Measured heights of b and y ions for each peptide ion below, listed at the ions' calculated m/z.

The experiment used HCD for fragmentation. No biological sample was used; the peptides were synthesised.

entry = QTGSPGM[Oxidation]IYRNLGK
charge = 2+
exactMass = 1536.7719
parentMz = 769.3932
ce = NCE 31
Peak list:
[147.1128,44%] "y1"
[204.1343,50%] "y2"
[230.1135,20%] "b2"
[317.2183,10%] "y3"
[374.1670,40%] "b4"
[582.8134,98%] "y10(2+)"
[654.8401,39%] "y12(2+)"
[705.3639,47%] "y13(2+)"
[750.4257,46%] "y6"
[863.5098,36%] "y7"
[1067.5667,16%] "y9"
[1164.6194,100%] "y10"
[1308.6729,36%] "y12"
//

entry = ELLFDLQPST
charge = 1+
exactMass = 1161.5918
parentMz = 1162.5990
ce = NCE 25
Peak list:
[503.2864,6%] "b4"
[618.3134,9%] "b5"
[731.3974,25%] "b6"
[859.4560,100%] "b7"
//

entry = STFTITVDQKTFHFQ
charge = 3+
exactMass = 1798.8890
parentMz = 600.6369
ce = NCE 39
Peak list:
[147.0764,85%] "y1"
[189.0870,88%] "b2"
[294.1448,93%] "y2"
[336.1554,3%] "b3"
[404.2110,5%] "y6(2+)"
[431.2037,100%] "y3"
[437.2031,11%] "b4"
[468.2403,6%] "y7(2+)"
[525.7538,17%] "y8(2+)"
[575.2880,9%] "y9(2+)"
[578.2722,33%] "y4"
[625.8118,18%] "y10(2+)"
[679.3198,52%] "y5"
[682.3539,3%] "y11(2+)"
[807.4148,29%] "y6"
[935.4734,15%] "y7"
[1050.5004,45%] "y8"
[1149.5687,17%] "y9"
[1250.6165,27%] "y10"
//

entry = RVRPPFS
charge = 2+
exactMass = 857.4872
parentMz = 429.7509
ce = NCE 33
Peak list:
[106.0499,1%] "y1"
[253.1183,8%] "y2"
[255.1690,3%] "b4(2+)"
[256.1768,21%] "b2"
[303.6954,11%] "b5(2+)"
[350.1711,37%] "y3"
[377.2296,15%] "b6(2+)"
[412.2779,8%] "b3"
[447.2238,100%] "y4"
[603.3250,37%] "y5"
[702.3933,51%] "y6"
//

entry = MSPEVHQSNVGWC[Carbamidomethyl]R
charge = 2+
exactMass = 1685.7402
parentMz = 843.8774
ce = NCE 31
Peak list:
[175.1190,3%] "y1"
[335.1496,6%] "y2"
[445.1751,15%] "b4"
[544.2435,7%] "b5"
[572.2593,33%] "y9(2+)"
[578.2504,14%] "y4"
[621.7935,16%] "y10(2+)"
[677.3188,6%] "y5"
[681.3025,8%] "b6"
[734.8411,100%] "y12(2+)"
[778.3572,19%] "y13(2+)"
[791.3617,7%] "y6"
[809.3610,7%] "b7"
[878.3937,47%] "y7"
[1006.4523,48%] "y8"
[1109.5044,3%] "b10"
[1143.5112,58%] "y9"
[1242.5796,12%] "y10"
[1371.6222,4%] "y11"
[1468.6750,3%] "y12"
//

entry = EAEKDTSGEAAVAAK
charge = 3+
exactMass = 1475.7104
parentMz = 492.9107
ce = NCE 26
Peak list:
[147.1128,8%] "y1"
[194.6314,2%] "y4(2+)"
[201.0870,5%] "b2"
[218.1499,13%] "y2"
[230.1499,3%] "y5(2+)"
[265.6685,11%] "y6(2+)"
[289.1870,36%] "y3"
[330.1296,1%] "b3"
[330.1898,1%] "y7(2+)"
[358.7005,4%] "y8(2+)"
[388.2554,47%] "y4"
[402.2165,2%] "y9(2+)"
[409.6800,1%] "b8(2+)"
[459.2926,66%] "y5"
[474.2013,3%] "b9(2+)"
[509.7198,2%] "b10(2+)"
[530.3297,100%] "y6"
[545.2384,2%] "b11(2+)"
[573.2515,1%] "b5"
[574.3013,9%] "y12(2+)"
[638.8226,14%] "y13(2+)"
[659.3723,21%] "y7"
[674.3412,7%] "y14(2+)"
[716.3937,36%] "y8"
[761.3312,2%] "b7"
[803.4258,7%] "y9"
[818.3527,3%] "b8"
[904.4734,1%] "y10"
[947.3953,4%] "b9"
[1018.4324,1%] "b10"
[1019.5004,3%] "y11"
[1089.4695,1%] "b11"
//

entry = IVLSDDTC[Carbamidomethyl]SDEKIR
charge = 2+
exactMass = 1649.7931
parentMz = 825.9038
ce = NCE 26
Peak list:
[175.1190,8%] "y1"
[213.1598,47%] "b2"
[288.2030,4%] "y2"
[326.2438,9%] "b3"
[413.2758,3%] "b4"
[416.2980,6%] "y3"
[504.7426,2%] "y8(2+)"
[528.3028,3%] "b5"
[545.3406,6%] "y4"
[562.2560,4%] "y9(2+)"
[619.7695,4%] "y10(2+)"
[643.3297,3%] "b6"
[660.3675,2%] "y5"
[663.2855,31%] "y11(2+)"
[719.8276,100%] "y12(2+)"
[747.3995,7%] "y6"
[769.3618,22%] "y13(2+)"
[907.4302,9%] "y7"
[1008.4778,13%] "y8"
[1106.4670,3%] "b10"
[1123.5048,13%] "y9"
[1235.5096,2%] "b11"
[1238.5317,14%] "y10"
[1325.5638,30%] "y11"
[1438.6478,23%] "y12"
[1476.6886,2%] "b13"
//

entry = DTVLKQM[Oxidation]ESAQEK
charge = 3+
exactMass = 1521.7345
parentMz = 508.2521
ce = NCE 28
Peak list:
[147.1128,5%] "y1"
[217.0819,28%] "b2"
[276.1554,3%] "y2"
[316.1503,4%] "b3"
[404.2140,2%] "y3"
[416.7153,1%] "b7(2+)"
[419.6842,1%] "y7(2+)"
[429.2344,1%] "b4"
[475.2511,5%] "y4"
[481.2366,4%] "b8(2+)"
[483.7135,3%] "y8(2+)"
[547.7610,38%] "y9(2+)"
[562.2831,10%] "y5"
[604.3030,100%] "y10(2+)"
[653.8372,96%] "y11(2+)"
[685.3879,2%] "b6"
[691.3257,5%] "y6"
[704.3610,1%] "y12(2+)"
[838.3611,3%] "y7"
[966.4197,6%] "y8"
[1094.5146,1%] "y9"
//